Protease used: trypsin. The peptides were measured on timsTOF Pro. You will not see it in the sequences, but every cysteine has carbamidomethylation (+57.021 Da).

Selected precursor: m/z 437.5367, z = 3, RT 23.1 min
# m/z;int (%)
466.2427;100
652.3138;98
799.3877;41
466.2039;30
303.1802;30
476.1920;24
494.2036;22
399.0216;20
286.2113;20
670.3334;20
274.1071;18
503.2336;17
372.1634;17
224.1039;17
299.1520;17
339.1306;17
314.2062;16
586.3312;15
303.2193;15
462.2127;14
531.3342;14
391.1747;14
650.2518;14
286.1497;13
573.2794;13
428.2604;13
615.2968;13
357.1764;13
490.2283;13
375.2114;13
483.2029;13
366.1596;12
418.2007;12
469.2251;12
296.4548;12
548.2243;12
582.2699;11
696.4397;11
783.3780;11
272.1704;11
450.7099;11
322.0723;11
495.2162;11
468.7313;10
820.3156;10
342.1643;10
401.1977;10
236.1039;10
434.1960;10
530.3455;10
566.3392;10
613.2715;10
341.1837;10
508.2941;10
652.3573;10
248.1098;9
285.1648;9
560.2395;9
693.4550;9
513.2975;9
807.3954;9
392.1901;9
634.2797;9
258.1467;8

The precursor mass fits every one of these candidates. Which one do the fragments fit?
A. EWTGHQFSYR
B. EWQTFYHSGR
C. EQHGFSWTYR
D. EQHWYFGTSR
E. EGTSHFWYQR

E = EGTSHFWYQR.

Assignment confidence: 0.99
Matched peaks:
| m/z | ion |
|---|---|
| 286.1497 | y2-NH3 |
| 303.1802 | y2 |
| 466.2427 | y3 |
| 468.7313 | y6²⁺ |
| 494.2036 | b5-H2O |
| 503.2336 | y7-H2O²⁺ |
| 560.2395 | b9-NH3²⁺ |
| 582.2699 | y9-H2O²⁺ |
| 634.2797 | HFWY internal |
| 652.3138 | y4 |
| 799.3877 | y5 |